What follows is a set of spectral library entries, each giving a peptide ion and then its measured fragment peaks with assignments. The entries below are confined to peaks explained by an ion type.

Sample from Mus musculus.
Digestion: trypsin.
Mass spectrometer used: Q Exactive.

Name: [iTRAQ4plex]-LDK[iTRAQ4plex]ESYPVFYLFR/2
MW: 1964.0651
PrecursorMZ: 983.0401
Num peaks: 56
120.08 567 imm(F)
136.08 424 imm(Y)
145.11 635 whole tag
158.09 183 y1-NH3
169.13 237 PV-CO internal
175.12 999 y1
197.13 269 PV internal
230.20 86 a1
233.16 132 LF-CO internal
258.19 192 b1
261.16 78 LF internal
283.14 155 FY-CO internal
305.16 305 y2-NH3
311.14 257 FY internal
322.19 133 y2
344.20 344 PVF internal
373.22 362 b2
388.23 61 DK[iTRAQ4plex] internal
402.25 216 K[iTRAQ4plex]E internal
410.21 77 VFY internal
418.25 94 y3-NH3
424.22 96 FYL internal
435.27 184 y3
503.78 222 b6-H2O²⁺
507.26 211 YPVF internal
512.78 526 b6²⁺
517.28 107 DK[iTRAQ4plex]E internal
561.31 289 b7²⁺
598.33 227 y4
610.84 386 b8²⁺
617.42 183 a3
620.34 80 PVFYL internal
645.42 220 b3
652.34 140 K[iTRAQ4plex]ESY internal
684.37 98 b9²⁺
728.38 87 y5-NH3
745.40 158 y5
746.47 189 a4
774.46 428 b4
796.93 191 y11²⁺
797.44 282 y11²⁺ isotope
833.50 148 a5
843.48 325 b5-H2O
844.48 145 y6
861.49 240 b5
924.50 74 y7-NH3
941.53 735 y7
996.57 313 a6
1006.54 259 b6-H2O
1024.56 404 b6
1104.59 265 y8
1191.61 449 y9
1220.68 130 b8
1320.65 256 y10
1592.85 128 y11
1707.90 80 y12
Confidence: 0.99

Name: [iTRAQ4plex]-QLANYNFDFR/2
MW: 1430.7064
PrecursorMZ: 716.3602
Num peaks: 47
101.07 17 imm(Q)
120.08 134 imm(F)
136.08 96 imm(Y)
145.11 182 whole tag
157.11 23 y1-H2O
158.09 105 y1-NH3
175.12 312 y1
185.13 15 LA internal
186.09 43 AN internal
235.11 31 FD-CO internal
245.17 98 a1
250.12 18 NY-CO internal
262.12 25 NF internal
263.10 25 FD internal
273.17 295 b1
278.11 45 NY internal
299.17 29 LAN internal
304.18 15 y2-H2O
305.16 106 y2-NH3
322.19 999 y2
349.15 18 ANY internal
358.26 25 a2
377.14 20 NFD internal
386.25 104 b2
420.19 29 y3-NH3
429.29 14 a3
437.21 24 y3
457.29 92 b3
543.33 14 a4
554.31 18 b4-NH3
567.26 21 y4-NH3
571.33 155 b4
584.28 14 y4
681.30 27 y5-NH3
698.33 31 y5
706.40 27 a5
707.85 53 precursor-NH3²⁺
734.40 58 b5
831.41 39 b6-NH3
848.44 42 b6
861.39 64 y6
958.40 38 y7-NH3
975.43 106 y7
1046.47 162 y8
1093.51 51 b8-NH3
1110.53 27 b8
1159.55 207 y9
Confidence: 0.99

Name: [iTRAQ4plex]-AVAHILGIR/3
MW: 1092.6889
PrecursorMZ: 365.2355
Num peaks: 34
110.07 999 imm(H)
112.09 30 imm(R-NH3)
143.12 191 VA-CO internal
145.11 91 whole tag
157.11 12 y1-H2O
158.09 159 y1-NH3
171.11 79 VA internal
175.12 366 y1
181.11 33 AH-CO internal
188.15 70 a1
199.18 48 IL-CO internal
209.10 26 AH internal
216.15 234 b1
223.15 39 HI-CO internal
227.18 27 IL internal
251.15 11 HI internal
262.16 59 b4²⁺
271.18 99 y2-NH3
284.20 54 ILG internal
287.22 116 a2
288.20 26 y2
315.21 490 b2
322.19 48 AHI internal
327.21 18 y3-H2O
328.20 136 y3-NH3
345.22 250 y3
358.26 105 a3
386.25 834 b3
440.30 17 y4-H2O
441.28 85 y4-NH3
458.31 449 y4
495.32 121 a4
523.31 58 b4
571.39 137 y5
Confidence: 0.99

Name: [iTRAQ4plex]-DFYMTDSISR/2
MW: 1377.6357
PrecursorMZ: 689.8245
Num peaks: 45
104.05 38 imm(M)
112.09 47 imm(R-NH3)
120.08 78 imm(F)
136.08 222 imm(Y)
145.11 234 whole tag
158.09 153 y1-NH3
173.13 66 SI-CO internal
175.12 503 y1
201.12 59 SI internal
217.08 46 TD internal
233.10 44 MT internal
245.12 271 y2-NH3
260.14 882 b1
262.15 104 y2
267.12 39 YM-CO internal
283.14 66 FY-CO internal
286.10 87 TDS-H2O internal
295.11 40 YM internal
304.11 90 TDS internal
311.14 53 FY internal
348.12 47 MTD internal
358.21 33 y3-NH3
375.23 56 y3
379.21 168 a2
407.20 349 b2
435.15 55 MTDS internal
444.26 103 y4-H2O
462.27 999 y4
542.27 353 a3
570.27 400 b3
577.29 141 y5
660.33 33 y6-H2O
673.31 39 a4
678.34 242 y6
701.31 115 b4
784.34 43 b5-H2O
791.37 37 y7-H2O
809.38 380 y7
917.39 116 b6
954.44 33 y8-H2O
972.45 275 y8
986.41 54 b7-H2O
1004.42 50 b7
1101.50 41 y9-H2O
1119.51 389 y9
Confidence: 0.99

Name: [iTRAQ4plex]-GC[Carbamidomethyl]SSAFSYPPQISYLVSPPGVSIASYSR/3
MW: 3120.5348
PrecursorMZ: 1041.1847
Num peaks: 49
120.08 139 imm(F)
136.08 522 imm(Y)
145.11 250 whole tag
155.08 153 PG internal
157.10 128 GV internal
175.12 301 y1
185.09 78 SP internal
195.11 91 PP internal
223.11 119 SY-CO internal
226.12 350 PQ internal
251.10 122 SY internal
262.15 78 y2
323.17 895 PPQ internal
339.20 156 PQI internal
341.18 137 PGVS internal
351.20 178 PPGV internal
362.16 119 b2
426.23 87 PQIS internal
436.25 352 PPQI internal
438.23 94 PPGVS internal
449.19 128 b3
512.25 128 y4
518.22 243 b4-H2O
523.29 244 PPQIS internal
536.22 323 b4
567.30 129 y11²⁺
579.27 161 a5
583.29 155 y5
589.25 400 b5-H2O
607.26 667 b5
686.35 85 PPQISY internal
726.34 214 a6
754.33 569 b6
783.40 229 y7
823.35 999 b7-H2O
841.36 570 b7
939.49 194 y9
976.43 147 a8
986.42 715 b8-H2O
1004.42 351 b8
1019.52 82 y10-NH3
1036.54 325 y10
1115.58 85 y11-H2O
1116.57 195 y11-NH3
1133.59 941 y11
1202.63 124 y12-H2O
1220.62 605 y12
1319.70 199 y13
1432.78 132 y14
Confidence: 0.99